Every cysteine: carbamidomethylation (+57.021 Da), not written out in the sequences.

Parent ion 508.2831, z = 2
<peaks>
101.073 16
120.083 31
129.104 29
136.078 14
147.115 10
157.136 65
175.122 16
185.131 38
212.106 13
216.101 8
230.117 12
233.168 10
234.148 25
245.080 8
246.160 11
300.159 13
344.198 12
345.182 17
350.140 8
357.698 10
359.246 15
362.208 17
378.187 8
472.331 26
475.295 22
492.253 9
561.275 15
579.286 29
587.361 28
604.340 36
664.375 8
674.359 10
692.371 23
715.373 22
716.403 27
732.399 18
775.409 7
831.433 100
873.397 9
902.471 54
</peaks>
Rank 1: LADEDILAR (99%)
PTMs: none
Monoisotopic mass: 1014.5346 Da
Share of listed intensity explained: 47%
Bond coverage: 8 of 8
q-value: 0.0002
Precursor neutral mass: 1014.552 Da
Order not shown by the fragments: none
Assignments:
157.136,a2
175.122,y1
185.131,b2
245.080,int(DE)
246.160,y2
300.159,b3
359.246,y3
472.331,y4
587.361,y5
716.403,y6
831.433,y7
902.471,y8
Probably co-isolated: KFTDSLTQEIQSK [z=3] - y1 147.115, y2 234.148, y3 362.208, y4 475.295, b4 492.253, b5 579.286, y5 604.340, b6 692.371, y6 732.399

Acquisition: Experimental condition: material: bacterial cells; medium: meat simulation medium; time: exponential growth phase. The digesting enzyme was trypsin. Acquired on Q Exactive HF-X with HCD.